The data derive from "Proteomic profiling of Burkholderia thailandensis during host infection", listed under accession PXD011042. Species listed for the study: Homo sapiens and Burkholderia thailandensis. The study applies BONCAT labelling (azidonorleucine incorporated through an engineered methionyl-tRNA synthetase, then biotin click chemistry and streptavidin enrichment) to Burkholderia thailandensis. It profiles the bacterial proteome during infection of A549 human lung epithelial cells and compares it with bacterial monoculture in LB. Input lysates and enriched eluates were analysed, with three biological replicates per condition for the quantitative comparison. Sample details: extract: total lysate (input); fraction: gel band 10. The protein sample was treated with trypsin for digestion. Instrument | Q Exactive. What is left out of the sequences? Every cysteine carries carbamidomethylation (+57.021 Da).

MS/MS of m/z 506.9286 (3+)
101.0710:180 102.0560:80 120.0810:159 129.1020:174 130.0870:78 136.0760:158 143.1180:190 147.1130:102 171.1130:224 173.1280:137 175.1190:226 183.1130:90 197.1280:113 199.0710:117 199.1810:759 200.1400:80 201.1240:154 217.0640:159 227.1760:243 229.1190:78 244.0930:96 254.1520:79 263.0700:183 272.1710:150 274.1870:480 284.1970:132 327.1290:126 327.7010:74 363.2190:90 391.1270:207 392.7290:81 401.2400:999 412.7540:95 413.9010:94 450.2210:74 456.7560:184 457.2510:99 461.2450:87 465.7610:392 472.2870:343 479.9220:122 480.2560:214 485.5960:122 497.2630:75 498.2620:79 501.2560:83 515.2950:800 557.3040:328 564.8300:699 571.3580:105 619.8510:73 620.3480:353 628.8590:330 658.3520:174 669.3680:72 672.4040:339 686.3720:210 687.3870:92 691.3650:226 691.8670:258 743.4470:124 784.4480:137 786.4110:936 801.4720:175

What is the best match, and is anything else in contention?
M(+15.99)DQVVEPYIRPR [confident]

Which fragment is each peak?
imm. Q 101.0710; imm. E 102.0560; imm. Y 136.0760; y1 175.1190; b2-CH4SO 199.0710; internal VE-CO 201.1240; internal VE 229.1190; internal DQ 244.0930; b2 263.0700; y2 272.1710; b3-CH4SO 327.1290; b3 391.1270; y6-NH3²⁺ 392.7290; y6²⁺ 401.2400; y7-H2O²⁺ 456.7560; y7-NH3²⁺ 457.2510; y7²⁺ 465.7610; precursor-CH4SO³⁺ 485.5960; precursor-NH3³⁺ 501.2560; y8²⁺ 515.2950; y9²⁺ 564.8300; y10-H2O²⁺ 619.8510; y10-NH3²⁺ 620.3480; y10²⁺ 628.8590; y11²⁺ 686.3720; y5-NH3 687.3870; y6-NH3 784.4480; y6 801.4720

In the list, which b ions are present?
b2 and b3.